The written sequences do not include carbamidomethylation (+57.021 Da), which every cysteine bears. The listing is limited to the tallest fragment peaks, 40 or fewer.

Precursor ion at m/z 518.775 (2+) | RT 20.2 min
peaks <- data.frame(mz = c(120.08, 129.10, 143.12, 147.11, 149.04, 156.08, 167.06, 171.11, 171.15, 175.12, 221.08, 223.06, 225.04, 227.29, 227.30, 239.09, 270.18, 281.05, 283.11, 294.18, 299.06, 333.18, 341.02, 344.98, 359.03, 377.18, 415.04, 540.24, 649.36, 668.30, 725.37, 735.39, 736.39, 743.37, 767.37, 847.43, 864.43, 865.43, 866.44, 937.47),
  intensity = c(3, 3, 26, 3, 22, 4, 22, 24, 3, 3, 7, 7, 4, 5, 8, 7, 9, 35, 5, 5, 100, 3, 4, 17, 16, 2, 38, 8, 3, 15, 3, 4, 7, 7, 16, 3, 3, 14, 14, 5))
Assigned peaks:
m/z 175.12: y1
m/z 377.18: y3
m/z 540.24: y4
m/z 668.30: y5
m/z 767.37: y6
m/z 866.44: y7
m/z 937.47: y8
m/z 171.11: b2
m/z 270.18: b3
m/z 143.12: a2
Best match: VAVVQYSDR (0.99)
Monoisotopic mass: 1035.5349 Da; Organism: Homo sapiens; Order taken from the database: S7-D8

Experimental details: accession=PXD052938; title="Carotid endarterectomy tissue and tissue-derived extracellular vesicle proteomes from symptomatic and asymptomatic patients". Sample from Homo sapiens. The peptides come from proteins digested with trypsin. Fragmentation: HCD; instrument: Orbitrap Exploris 480.